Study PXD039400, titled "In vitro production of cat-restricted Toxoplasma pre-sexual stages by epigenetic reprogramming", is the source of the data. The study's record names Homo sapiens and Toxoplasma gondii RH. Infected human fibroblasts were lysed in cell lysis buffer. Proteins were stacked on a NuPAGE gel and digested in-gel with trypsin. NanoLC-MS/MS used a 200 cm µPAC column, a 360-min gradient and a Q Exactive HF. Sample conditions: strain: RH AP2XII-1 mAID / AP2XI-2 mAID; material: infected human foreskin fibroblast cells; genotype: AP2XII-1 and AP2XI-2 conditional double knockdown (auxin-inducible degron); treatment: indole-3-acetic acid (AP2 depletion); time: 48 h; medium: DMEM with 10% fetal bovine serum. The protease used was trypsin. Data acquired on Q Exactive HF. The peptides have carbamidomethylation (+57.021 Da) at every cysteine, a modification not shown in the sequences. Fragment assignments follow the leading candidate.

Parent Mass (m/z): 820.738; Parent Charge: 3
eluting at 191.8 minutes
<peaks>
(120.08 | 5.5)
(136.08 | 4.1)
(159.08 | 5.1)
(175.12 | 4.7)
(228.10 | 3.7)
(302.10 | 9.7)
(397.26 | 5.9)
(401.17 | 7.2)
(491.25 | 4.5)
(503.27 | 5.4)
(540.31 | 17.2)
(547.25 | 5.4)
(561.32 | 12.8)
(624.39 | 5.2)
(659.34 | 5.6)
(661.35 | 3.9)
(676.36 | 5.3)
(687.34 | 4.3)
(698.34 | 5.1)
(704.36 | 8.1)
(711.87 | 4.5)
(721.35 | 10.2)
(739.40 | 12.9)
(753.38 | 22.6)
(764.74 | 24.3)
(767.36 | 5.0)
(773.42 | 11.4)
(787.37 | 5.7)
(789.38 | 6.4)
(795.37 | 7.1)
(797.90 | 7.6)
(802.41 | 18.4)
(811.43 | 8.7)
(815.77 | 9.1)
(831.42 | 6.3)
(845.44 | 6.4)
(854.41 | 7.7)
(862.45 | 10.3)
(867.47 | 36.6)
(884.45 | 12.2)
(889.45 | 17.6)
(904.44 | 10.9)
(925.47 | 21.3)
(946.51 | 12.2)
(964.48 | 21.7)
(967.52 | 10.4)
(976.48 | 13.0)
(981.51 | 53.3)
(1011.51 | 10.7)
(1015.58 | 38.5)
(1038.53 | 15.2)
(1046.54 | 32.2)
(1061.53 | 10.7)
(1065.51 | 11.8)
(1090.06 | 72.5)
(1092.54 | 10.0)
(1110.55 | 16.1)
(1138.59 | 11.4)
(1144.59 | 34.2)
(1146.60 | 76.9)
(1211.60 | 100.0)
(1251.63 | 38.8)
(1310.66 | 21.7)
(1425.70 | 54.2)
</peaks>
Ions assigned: 120.08 (imm. F), 228.10 (b3-H2O+), 397.26 (y3+), 491.25 (y9++), 540.31 (int. PTILD), 547.25 (b6-CH4SO+), 624.39 (y5+), 704.36 (y13-H2O++), 739.40 (y6+), 867.47 (y8+), 904.44 (b9-H2O+), 925.47 (y17++), 964.48 (y9-NH3+), 981.51 (y9+), 1092.54 (y10-H2O+), 1110.55 (y10+), 1211.60 (y11+), 1310.66 (y12+), 1425.70 (y13+)
Proposed peptide: SASFAM[Oxidation]PTILDVTENGADNIHLK - fairly high
Theoretical neutral mass: 2459.2002 Da | Bond coverage: 10 of 22